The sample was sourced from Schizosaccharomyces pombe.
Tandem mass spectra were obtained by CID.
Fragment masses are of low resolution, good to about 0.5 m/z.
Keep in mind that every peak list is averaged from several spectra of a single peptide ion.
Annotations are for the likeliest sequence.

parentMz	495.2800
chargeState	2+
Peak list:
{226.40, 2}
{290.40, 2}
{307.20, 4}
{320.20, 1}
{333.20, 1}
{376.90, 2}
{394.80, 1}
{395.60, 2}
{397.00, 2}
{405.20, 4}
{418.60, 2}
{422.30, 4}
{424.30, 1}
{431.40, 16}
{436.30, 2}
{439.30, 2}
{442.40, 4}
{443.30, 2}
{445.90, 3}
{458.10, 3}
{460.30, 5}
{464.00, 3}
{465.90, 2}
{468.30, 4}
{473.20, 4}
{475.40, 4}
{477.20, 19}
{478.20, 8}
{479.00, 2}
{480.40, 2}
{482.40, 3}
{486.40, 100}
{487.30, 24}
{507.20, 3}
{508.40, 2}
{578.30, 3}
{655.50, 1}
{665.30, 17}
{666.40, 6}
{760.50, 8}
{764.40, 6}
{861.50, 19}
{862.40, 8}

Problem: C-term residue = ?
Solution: Arginine, symbol R.

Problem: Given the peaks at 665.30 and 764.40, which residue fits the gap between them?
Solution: gap=99.10; residue=valine (V); residue mass=99.07

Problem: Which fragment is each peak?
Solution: 507.20 [y4], 578.30 [y5], 665.30 [y6], 764.40 [y7], 861.50 [y8], 431.40 [y8²⁺], 307.20 [b3-H2O], 486.40 [parent-H2O²⁺], 666.40 [y6 M+1], 862.40 [y8 M+1]

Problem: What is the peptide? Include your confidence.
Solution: KPVSAFNAR
Confidence: confident, 99%